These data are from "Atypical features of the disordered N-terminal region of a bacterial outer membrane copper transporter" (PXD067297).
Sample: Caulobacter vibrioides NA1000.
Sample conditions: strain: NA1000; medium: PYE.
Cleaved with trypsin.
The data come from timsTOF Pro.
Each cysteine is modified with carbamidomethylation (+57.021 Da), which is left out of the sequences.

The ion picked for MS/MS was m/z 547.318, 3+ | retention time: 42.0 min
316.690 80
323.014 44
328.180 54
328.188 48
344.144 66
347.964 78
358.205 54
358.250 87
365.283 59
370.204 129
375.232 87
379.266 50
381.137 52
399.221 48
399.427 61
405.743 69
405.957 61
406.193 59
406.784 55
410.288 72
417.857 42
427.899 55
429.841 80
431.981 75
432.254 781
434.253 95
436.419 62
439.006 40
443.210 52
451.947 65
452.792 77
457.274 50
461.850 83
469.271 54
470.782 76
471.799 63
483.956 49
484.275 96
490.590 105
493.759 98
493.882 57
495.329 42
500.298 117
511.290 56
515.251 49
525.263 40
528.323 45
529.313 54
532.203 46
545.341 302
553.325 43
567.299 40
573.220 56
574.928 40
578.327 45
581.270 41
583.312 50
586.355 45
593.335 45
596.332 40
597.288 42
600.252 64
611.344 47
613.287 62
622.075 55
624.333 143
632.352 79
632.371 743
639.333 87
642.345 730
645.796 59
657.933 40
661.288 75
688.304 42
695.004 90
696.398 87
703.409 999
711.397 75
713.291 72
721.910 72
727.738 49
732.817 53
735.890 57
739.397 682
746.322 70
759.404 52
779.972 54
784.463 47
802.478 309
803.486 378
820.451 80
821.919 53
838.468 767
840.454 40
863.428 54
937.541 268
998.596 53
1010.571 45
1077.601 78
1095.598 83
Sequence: AKVDLDPVVASIGLSR
ID confidence: 0.99
Mods: none | Bonds covered: 8 of 15 | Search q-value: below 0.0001 | Precursor neutral mass: 1638.932 Da | Order not shown by the fragments: A1-D6, L14-R16
Peak annotations:
* 703.409 = y7
* 432.254 = y4
* 838.468 = b8
* 632.371 = y6
* 642.345 = b6
* 739.397 = b7
* 802.478 = y8
* 545.341 = y5
* 937.541 = b9
* 624.333 = b6-H2O
* 370.204 = b7^2
* 375.232 = y3
* 1095.598 = b11
* 316.690 = y6^2
* 820.451 = b8-H2O
* 1077.601 = b11-H2O
* 344.144 = int DLD
* 358.205 = y3-NH3
* 469.271 = b9^2
* 998.596 = y10
* 328.188 = int VDL
* 784.463 = y8-H2O
* 596.332 = b12-NH3^2